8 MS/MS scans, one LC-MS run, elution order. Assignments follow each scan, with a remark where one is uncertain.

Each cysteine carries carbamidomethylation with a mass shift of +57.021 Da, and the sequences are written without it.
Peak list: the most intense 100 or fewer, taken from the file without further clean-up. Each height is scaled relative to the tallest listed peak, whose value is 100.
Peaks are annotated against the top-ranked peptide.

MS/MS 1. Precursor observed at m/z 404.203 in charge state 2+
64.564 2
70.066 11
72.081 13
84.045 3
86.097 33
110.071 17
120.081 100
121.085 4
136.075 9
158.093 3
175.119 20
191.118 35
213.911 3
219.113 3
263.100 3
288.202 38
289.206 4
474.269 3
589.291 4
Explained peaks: {"175.12": "y1", "288.20": "y2", "474.27": "y4", "589.29": "y5", "219.11": "b2", "158.09": "y1-NH3", "191.12": "a2", "263.10": "internal FD", "86.10": "Imm-L/I", "120.08": "Imm-F", "121.09": "Imm-F M+1", "289.21": "y2 M+1"}
Top candidate: AFDADLR [0.75]

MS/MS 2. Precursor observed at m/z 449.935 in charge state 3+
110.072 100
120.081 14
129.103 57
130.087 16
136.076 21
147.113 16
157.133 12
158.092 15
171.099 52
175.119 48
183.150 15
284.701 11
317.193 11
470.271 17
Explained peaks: {"147.11": "y1", "129.10": "b2^2+", "130.09": "y1-NH3", "120.08": "Imm-F", "136.08": "Imm-Y"}
Top candidate: KKFPNAVRPYK [0.60]

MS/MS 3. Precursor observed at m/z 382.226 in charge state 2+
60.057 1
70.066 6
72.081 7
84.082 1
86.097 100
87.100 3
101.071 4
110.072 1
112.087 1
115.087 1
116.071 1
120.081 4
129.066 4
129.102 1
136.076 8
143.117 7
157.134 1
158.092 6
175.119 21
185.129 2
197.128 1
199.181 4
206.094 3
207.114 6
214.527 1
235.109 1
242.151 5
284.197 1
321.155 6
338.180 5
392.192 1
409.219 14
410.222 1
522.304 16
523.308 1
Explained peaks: {"175.12": "y1", "338.18": "y2", "409.22": "y3", "522.30": "y4", "129.07": "b2", "242.15": "b3", "158.09": "y1-NH3", "321.16": "y2-NH3", "392.19": "y3-NH3", "101.07": "a2", "157.13": "internal LA-CO", "185.13": "internal LA", "207.11": "internal AY-CO", "235.11": "internal AY", "284.20": "internal GLL", "86.10": "Imm-L/I", "112.09": "Imm-R-NH3", "136.08": "Imm-Y", "87.10": "Imm-L/I M+1", "410.22": "y3 M+1", "523.31": "y4 M+1"}
Top candidate: AGLLAYR [0.80]

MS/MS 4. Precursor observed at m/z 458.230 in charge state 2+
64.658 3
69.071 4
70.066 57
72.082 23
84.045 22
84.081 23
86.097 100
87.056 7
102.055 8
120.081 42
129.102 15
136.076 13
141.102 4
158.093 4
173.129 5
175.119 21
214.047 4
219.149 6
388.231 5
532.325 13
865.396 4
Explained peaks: nothing assigned
Top candidate: unidentified

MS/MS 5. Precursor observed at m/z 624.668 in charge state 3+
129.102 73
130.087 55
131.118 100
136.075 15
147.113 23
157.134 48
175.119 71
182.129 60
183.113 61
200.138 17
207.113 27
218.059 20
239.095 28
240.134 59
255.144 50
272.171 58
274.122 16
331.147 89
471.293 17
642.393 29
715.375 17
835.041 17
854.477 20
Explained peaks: {"175.12": "y1", "272.17": "y2", "642.39": "y6", "854.48": "y8", "274.12": "b2", "331.15": "b3", "255.14": "y2-NH3"}
Top candidate: LCGLVFGDRPDSIAVPR [0.65]

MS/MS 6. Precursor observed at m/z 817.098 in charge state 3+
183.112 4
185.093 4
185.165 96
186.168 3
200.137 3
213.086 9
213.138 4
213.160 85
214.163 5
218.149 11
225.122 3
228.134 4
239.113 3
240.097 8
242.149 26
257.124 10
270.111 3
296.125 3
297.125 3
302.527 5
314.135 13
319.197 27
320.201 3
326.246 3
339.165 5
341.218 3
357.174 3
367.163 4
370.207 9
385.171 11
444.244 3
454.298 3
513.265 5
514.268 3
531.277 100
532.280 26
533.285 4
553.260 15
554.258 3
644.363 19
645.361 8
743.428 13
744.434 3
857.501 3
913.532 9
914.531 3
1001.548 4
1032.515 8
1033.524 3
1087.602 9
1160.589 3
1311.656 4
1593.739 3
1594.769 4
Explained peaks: nothing assigned
Top candidate: no confident match

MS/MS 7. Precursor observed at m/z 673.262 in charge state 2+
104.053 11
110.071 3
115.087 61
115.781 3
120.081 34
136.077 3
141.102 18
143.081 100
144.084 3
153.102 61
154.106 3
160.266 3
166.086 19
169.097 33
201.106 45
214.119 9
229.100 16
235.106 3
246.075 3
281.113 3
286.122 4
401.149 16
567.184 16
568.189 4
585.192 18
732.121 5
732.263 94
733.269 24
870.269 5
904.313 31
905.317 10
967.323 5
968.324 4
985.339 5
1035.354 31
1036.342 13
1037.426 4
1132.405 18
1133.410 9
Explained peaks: nothing assigned
Top candidate: no reliable match

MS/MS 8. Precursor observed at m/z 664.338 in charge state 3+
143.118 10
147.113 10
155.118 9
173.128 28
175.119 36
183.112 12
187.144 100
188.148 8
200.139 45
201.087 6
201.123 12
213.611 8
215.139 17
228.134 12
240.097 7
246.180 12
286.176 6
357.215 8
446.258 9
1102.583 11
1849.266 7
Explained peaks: nothing assigned
Top candidate: unidentified

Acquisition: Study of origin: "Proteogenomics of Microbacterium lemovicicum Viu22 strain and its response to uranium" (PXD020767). Source organism: Microbacterium sp. LEw-1055. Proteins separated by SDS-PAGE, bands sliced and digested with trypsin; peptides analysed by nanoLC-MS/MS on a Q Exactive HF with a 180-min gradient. Conditions of this sample: strain: Viu22. Protease: trypsin. Acquisition instrument: Q Exactive HF.